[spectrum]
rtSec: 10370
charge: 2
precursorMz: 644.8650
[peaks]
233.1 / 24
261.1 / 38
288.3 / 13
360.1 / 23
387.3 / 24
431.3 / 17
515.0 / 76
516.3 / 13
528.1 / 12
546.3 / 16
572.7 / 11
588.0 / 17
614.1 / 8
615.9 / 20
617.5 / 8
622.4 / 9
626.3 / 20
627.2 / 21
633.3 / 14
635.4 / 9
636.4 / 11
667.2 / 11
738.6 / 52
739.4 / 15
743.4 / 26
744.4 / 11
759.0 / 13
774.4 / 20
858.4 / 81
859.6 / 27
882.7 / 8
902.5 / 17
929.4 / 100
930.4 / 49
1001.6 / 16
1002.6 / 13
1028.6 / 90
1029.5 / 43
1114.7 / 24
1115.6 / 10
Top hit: IFVADVEQVIR (prob. 99%)
Mods: none; Molecular formula: C59H97N15O17; Monoisotopic mass: 1287.7187 Da; Error: -2.5 ppm; Matched intensity: 74%; Cleavages seen: 8 of 10; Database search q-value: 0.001; Neutral mass: 1287.715 Da; Order not fixed by the main ion series: I1-F2, V6-E7
Marked peaks:
| m/z | ion |
|---|---|
| 929.4 | y8 |
| 1028.6 | y9 |
| 858.4 | y7 |
| 515.0 | y9^2 |
| 930.4 | y8 M+1 |
| 1029.5 | y9 M+1 |
| 261.1 | b2 |
| 859.6 | y7 M+1 |
| 743.4 | y6 |
| 387.3 | y3 |
| 1114.7 | b10 |
| 233.1 | a2 |
| 360.1 | b3 |
| 774.4 | b7 |
| 626.3 | y5-H2O |
| 431.3 | b4 |
| 902.5 | b8 |
| 1001.6 | b9 |
| 546.3 | b5 |
| 288.3 | y2 |
| 744.4 | y6 M+1 |
| 1115.6 | b10 M+1 |

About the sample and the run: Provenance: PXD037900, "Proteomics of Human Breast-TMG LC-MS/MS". Experimental condition: organism: Homo sapiens; material: decellularized breast tissue extracellular matrix; method: nanoLC-MS/MS, LTQ-Orbitrap Elite. The peptides result from digestion with trypsin. The spectra were recorded with CID fragmentation. Fragment tolerance: 0.5 m/z.